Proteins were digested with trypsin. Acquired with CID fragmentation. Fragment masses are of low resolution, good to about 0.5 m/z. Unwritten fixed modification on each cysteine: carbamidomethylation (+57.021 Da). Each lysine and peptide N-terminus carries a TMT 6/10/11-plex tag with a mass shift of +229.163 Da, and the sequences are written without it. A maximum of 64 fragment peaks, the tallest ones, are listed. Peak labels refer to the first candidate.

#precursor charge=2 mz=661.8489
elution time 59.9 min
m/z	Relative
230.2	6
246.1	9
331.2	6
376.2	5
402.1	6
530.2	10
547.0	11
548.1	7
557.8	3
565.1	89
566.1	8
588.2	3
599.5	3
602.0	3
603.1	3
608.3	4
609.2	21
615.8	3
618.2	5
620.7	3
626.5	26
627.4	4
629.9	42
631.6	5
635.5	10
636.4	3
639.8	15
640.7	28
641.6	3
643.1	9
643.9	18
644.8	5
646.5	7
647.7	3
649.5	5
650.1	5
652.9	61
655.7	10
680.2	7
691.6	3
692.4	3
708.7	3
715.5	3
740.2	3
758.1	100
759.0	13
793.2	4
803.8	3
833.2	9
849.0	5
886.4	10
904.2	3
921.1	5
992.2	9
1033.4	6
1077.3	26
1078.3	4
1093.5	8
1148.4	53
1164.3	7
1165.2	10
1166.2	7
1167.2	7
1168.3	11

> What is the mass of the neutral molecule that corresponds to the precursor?
Taking the proton mass 1.00728 off the m/z and then multiplying by 2 gives 1321.683 Da.

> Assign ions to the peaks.
565.1 -> y4, 680.2 -> y5 +D, 793.2 -> y6 +L, 992.2 -> y8 +AQ, 331.2 -> b1 +T, 402.1 -> b2 +A, 530.2 -> b3 +Q, 643.1 -> b4 +L, 758.1 -> b5 +D, 886.4 -> b6 +Q, 1033.4 -> b7 +F, 1148.4 -> b8 +D, 547.0 -> y4-H2O, 904.2 -> y7-NH3, 740.2 -> b5-H2O, 652.9 -> p-H2O 2+, 566.1 -> y4 iso1, 759.0 -> b5 iso1

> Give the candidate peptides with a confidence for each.
TAQLDQFDR
Chance of being right: 99%
Next best: none close